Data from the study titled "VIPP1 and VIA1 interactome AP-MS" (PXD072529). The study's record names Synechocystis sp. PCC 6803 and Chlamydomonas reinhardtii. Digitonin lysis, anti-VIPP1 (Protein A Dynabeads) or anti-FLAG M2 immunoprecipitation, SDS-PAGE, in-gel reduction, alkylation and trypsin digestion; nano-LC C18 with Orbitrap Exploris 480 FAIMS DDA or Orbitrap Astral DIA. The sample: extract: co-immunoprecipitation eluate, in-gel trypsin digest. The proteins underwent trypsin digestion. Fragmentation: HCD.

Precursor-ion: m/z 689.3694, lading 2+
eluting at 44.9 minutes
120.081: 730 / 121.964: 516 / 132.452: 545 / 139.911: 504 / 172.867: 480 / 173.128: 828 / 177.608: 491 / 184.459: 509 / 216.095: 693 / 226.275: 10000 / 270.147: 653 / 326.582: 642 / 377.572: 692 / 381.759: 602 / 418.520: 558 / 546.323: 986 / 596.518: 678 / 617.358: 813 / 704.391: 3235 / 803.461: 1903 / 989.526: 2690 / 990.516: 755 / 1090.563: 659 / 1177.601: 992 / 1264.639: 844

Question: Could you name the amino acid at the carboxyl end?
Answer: The residue is lysine (K).

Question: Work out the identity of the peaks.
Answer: 546.323 y5, 617.358 y6, 704.391 y7, 803.461 y8, 989.526 y10, 1090.563 y11, 1177.601 y12, 1264.639 y13, 270.147 b3-18, 173.128 a2, 216.095 int(SQ)

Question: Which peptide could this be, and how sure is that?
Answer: LSSTGEVSASQLAK
P(correct): 90%

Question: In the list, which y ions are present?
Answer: y5, y6, y7, y8, y10, y11, y12 and y13.

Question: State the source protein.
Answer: MI domain-containing protein (CHLRE_09g415800v5, A0A2K3DG12, Chlamydomonas reinhardtii), residues 346 to 359.

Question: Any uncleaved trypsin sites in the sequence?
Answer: None present.